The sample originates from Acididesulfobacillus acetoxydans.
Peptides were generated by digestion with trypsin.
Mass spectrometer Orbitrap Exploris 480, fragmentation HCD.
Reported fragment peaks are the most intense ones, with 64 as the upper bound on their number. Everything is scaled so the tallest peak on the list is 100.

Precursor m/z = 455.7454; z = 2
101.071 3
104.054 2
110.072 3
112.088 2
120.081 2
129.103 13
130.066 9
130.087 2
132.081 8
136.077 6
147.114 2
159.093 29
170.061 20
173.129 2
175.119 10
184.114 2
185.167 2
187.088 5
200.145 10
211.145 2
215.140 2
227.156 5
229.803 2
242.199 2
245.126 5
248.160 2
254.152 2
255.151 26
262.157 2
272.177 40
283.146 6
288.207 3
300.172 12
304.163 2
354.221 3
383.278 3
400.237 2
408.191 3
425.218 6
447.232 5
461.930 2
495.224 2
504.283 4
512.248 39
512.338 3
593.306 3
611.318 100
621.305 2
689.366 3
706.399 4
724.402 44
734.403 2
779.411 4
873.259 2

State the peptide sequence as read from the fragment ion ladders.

The neutral mass is 909.476 Da for the 2+ precursor at m/z 455.7454.

The y ions, taken from the C-terminus, build up from water plus a proton (19.018):
y1 175.119: +156.101 = R
y3 425.218: +250.099 = tentatively S + Y, order unknown
y4 512.248: +87.030 = S
y5 611.318: +99.070 = V
y6 724.402: +113.084 = L/I
From the end of the y ladder to the whole peptide (MH+): 186.08 = W

These singly charged ions give only part of the sequence: WLVS<gap 250.099>R. Any L could be I.

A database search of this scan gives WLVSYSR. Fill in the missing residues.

250.099 Da is YS, whose residues add up to 250.095.
The whole peptide comes to 909.471 Da, against 909.476 measured.

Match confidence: very strong
Assignments:
m/z 611.32: y5
m/z 724.40: y6
m/z 272.18: a2
m/z 512.25: y4
m/z 159.09: Imm-W
m/z 300.17: b2
m/z 175.12: y1
m/z 425.22: y3
m/z 136.08: Imm-Y
m/z 447.23: precursor-NH3^2
m/z 245.13: y2-NH3
m/z 706.40: y6-H2O
m/z 593.31: y5-H2O
m/z 408.19: y3-NH3
m/z 495.22: y4-NH3
m/z 112.09: Imm-R-NH3